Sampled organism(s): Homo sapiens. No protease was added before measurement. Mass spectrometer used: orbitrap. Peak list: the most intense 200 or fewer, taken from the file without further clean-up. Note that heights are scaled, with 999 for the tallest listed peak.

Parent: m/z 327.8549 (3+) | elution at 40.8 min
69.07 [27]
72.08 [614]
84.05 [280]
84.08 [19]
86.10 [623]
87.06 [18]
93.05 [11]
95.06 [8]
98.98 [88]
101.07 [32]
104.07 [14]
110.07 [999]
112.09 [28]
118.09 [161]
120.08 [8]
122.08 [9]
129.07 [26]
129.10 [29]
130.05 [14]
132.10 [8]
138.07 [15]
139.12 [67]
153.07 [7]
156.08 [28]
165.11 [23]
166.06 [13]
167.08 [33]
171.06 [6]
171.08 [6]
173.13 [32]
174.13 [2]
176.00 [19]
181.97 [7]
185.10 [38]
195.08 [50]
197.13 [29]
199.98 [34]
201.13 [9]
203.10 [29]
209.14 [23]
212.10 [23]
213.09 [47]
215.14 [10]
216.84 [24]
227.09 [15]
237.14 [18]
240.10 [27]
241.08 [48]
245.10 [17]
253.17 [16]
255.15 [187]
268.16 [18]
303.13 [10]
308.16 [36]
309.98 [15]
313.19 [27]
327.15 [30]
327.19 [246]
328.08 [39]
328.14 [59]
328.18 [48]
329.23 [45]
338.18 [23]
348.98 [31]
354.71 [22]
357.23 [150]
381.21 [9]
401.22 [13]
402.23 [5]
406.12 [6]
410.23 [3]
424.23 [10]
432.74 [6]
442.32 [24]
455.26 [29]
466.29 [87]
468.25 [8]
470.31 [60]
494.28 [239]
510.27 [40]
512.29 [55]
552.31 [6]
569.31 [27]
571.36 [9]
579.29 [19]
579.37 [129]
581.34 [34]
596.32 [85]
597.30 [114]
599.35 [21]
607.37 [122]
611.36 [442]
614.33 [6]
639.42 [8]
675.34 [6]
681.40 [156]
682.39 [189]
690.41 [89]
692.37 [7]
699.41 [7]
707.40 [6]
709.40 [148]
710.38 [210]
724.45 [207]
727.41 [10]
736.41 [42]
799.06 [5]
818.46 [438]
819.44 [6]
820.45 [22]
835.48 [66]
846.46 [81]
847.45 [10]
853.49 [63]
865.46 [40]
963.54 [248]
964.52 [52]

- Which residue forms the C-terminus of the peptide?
  Residue: valine (V).

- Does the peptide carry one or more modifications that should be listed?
  No, there is none to report.

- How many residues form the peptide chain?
  The peptide is 8 residues long.

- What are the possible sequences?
  QEIRSIHV
Chance of being right: 99%

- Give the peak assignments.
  [(118.09, "y1"), (255.15, "y2"), (455.26, "y4"), (611.36, "y5"), (724.45, "y6"), (853.49, "y7"), (614.33, "b5"), (727.41, "b6"), (432.74, "b7(2+)"), (237.14, "y2-H2O"), (835.48, "y7-H2O"), (240.10, "b2-H2O"), (241.08, "b2-NH3"), (510.27, "b4-NH3"), (596.32, "b5-H2O"), (597.30, "b5-NH3"), (709.40, "b6-H2O"), (710.38, "b6-NH3"), (846.46, "b7-H2O"), (847.45, "b7-NH3"), (424.23, "b7-NH3(2+)"), (101.07, "a1"), (699.41, "a6"), (173.13, "internal SI-CO"), (201.13, "internal SI"), (338.18, "internal SIH"), (357.23, "internal IRS"), (470.31, "internal IRSI"), (494.28, "internal RSIH"), (72.08, "imm V"), (84.05, "imm E-H2O"), (86.10, "imm L/I"), (110.07, "imm H"), (112.09, "imm R-NH3"), (174.13, "internal SI-CO 13C")]

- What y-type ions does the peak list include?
  y1, y2, y4, y5, y6 and y7.

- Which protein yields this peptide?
  Dynein axonemal assembly factor 9 (DNAAF9, Q5TEA3), residues 1103 to 1110.